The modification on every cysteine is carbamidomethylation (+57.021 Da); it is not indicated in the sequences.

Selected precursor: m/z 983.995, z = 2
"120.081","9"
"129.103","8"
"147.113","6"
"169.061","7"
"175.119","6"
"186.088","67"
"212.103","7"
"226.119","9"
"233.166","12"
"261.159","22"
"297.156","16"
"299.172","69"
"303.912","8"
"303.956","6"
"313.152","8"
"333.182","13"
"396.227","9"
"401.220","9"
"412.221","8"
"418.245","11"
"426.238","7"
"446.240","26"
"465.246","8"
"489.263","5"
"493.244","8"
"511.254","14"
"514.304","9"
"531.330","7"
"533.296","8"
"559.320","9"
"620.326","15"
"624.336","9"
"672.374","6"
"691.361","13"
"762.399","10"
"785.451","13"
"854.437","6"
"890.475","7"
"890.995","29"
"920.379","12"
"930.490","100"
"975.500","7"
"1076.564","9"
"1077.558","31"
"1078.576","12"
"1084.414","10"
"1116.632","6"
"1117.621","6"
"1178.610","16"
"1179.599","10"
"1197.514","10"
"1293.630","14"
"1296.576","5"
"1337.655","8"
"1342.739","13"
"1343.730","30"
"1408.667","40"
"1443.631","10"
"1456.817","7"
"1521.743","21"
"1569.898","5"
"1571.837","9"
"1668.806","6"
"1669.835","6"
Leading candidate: GQLFIDDTFPAAASSIGEK
Probability correct: 99%
Formula: C88H135N21O30; Calculated mass: 1965.9684 Da; Share of listed intensity explained: 59%; Backbone bonds with an ion: 15 of 18; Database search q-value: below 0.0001; Protein: Calpain-13 (Capn13, Q3UW68); Protein's organism: Mus musculus; Order taken from the database: G1-Q2, P10-A11, G17-E18
What each peak is: 120.081 = immonium F, 129.103 = y1-H2O, 147.113 = y1, 169.061 = b2-NH3, 186.088 = b2, 233.166 = internal LF-CO, 261.159 = internal LF, 299.172 = b3, 333.182 = y3, 418.245 = a4, 446.240 = b4, 531.330 = a5, 533.296 = y5, 559.320 = b5, 620.326 = y6, 691.361 = y7, 762.399 = y8, 930.490 = y10, 1077.558 = y11, 1178.610 = y12, 1293.630 = y13, 1408.667 = y14, 1521.743 = b15, 1668.806 = y16

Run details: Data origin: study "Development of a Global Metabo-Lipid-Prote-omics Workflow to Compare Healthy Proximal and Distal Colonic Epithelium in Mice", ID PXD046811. Species sampled: Mus musculus. Experimental condition: genotype: wild type; health: healthy. The peptides come from proteins digested with trypsin. Instrument used: Q Exactive HF-X. Fragmentation used: HCD.